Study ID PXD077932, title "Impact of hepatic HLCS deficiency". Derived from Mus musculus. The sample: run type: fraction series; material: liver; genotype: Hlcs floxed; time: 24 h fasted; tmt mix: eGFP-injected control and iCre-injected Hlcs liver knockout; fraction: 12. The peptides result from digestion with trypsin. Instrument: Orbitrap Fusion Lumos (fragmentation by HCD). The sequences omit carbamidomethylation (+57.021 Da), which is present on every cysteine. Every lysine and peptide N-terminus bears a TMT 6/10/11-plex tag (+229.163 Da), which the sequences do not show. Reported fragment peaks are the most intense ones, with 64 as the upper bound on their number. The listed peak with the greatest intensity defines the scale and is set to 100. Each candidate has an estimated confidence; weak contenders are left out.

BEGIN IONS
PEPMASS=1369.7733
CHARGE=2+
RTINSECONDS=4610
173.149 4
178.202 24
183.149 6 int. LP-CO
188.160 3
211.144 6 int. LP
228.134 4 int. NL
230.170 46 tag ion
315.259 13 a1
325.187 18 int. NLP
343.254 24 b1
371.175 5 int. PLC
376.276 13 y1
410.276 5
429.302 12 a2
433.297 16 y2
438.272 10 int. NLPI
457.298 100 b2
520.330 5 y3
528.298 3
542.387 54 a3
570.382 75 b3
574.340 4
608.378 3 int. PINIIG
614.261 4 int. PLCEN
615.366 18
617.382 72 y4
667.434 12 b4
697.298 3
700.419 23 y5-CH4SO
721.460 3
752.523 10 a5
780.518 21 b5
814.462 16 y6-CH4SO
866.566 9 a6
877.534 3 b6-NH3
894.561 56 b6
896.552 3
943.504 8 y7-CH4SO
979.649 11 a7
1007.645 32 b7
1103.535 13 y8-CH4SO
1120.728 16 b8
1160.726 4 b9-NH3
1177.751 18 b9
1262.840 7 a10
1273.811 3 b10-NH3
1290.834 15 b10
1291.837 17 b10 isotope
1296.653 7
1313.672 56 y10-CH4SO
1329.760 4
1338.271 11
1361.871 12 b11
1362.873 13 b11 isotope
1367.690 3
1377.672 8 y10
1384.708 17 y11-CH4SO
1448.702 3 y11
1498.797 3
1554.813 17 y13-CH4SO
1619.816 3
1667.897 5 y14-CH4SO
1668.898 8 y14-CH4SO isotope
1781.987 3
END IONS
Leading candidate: LNLPINIIGLAPLCENM(ox)PSGK
Confidence: 99%
Alternatives: none in contention
PTMs: oxidation on M17
Molecular formula: C116[13C]8H210N28[15N]2O34S2
Calculated mass: 2737.5276 Da
Precursor error: +1.6 ppm
Explained intensity: 90%
Species: Mus musculus
Observed mass: 2737.532 Da
Order taken from the database: P12-M17